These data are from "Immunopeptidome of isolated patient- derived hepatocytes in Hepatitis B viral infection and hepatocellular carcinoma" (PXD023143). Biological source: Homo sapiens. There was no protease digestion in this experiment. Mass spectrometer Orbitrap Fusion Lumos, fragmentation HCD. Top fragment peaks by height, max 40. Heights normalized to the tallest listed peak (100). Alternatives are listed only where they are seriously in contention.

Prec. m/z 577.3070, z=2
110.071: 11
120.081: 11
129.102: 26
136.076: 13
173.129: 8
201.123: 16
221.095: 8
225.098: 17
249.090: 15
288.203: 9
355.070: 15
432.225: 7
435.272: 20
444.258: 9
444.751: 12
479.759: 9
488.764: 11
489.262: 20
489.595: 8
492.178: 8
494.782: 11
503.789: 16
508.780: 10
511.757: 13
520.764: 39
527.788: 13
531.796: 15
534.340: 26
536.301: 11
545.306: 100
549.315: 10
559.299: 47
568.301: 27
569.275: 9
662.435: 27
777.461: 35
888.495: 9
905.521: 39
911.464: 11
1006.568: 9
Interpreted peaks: y2+ (288.203) | y3+ (435.272) | y4+ (534.340) | y5+ (662.435) | y6+ (777.461) | y7+ (905.521) | y8+ (1006.568) | y8++ (503.789) | b2+ (249.090) | b4+ (492.178) | b8++ (511.757) | y7-NH3+ (888.495) | y7-H2O++ (444.258) | y7-NH3++ (444.751) | y8-H2O++ (494.782) | a2+ (221.095) | p-CH4SO++ (545.306) | p-H2O++ (568.301) | imm F (120.081)
Putative IDs:
* M[Oxidation]TQDKVFRL, 0.99
Molecular formula: C50H84N14O15S; Monoisotopic mass: 1152.5961 Da; Precursor mass error: +2.9 ppm; Matched intensity: 55%; Backbone bonds with an ion: 8 of 8; Protein: Plexin-B2 (PLXNB2, O15031); Residues: 456-464; Species: Homo sapiens; Observed mass: 1152.599 Da